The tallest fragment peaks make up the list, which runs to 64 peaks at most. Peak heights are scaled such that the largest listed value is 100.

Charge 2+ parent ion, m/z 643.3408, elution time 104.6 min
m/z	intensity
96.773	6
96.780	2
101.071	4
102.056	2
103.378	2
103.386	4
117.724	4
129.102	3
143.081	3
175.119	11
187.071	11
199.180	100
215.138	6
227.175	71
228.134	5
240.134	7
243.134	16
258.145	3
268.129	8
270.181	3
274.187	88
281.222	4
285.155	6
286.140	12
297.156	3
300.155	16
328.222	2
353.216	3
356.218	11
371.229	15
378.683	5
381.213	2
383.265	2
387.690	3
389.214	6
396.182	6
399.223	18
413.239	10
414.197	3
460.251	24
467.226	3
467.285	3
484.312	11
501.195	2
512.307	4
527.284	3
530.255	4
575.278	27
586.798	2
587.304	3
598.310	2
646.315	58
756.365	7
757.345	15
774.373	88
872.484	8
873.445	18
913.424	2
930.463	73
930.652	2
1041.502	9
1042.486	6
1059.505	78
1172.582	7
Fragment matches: 101.071 is immonium Q; 102.056 is immonium E; 175.119 is y1; 187.071 is EG internal; 199.180 is a2; 215.138 is LE-CO internal; 227.175 is b2; 228.134 is VQ internal; 243.134 is LE internal; 268.129 is EGV-H2O internal; 274.187 is y2; 285.155 is GVQ internal; 286.140 is EGV internal; 300.155 is LEG internal; 328.222 is a3; 356.218 is b3; 378.683 is y7-H2O++; 387.690 is y7++; 389.214 is y3; 399.223 is LEGV internal; 413.239 is b4; 414.197 is EGVQ internal; 460.251 is y4; 484.312 is a5; 512.307 is b5; 530.255 is y10++; 575.278 is y5; 586.798 is y11++; 646.315 is y6; 756.365 is y7-H2O; 757.345 is y7-NH3; 774.373 is y7; 873.445 is y8; 930.463 is y9; 1041.502 is y10-H2O; 1042.486 is y10-NH3; 1059.505 is y10; 1172.582 is y11
Rank 1: ILEGVQADADVR (99%)
Modifications: none
Formula: C54H92N16O20
Monoisotopic mass: 1284.6674 Da
Precursor mass error: -0.3 ppm
Share of listed intensity explained: 89%
Bond coverage: 11 of 11
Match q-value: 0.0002
Measured neutral mass: 1284.667 Da
Stretches of unproven order: none

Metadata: Digestion: trypsin. Setup: Q Exactive, HCD.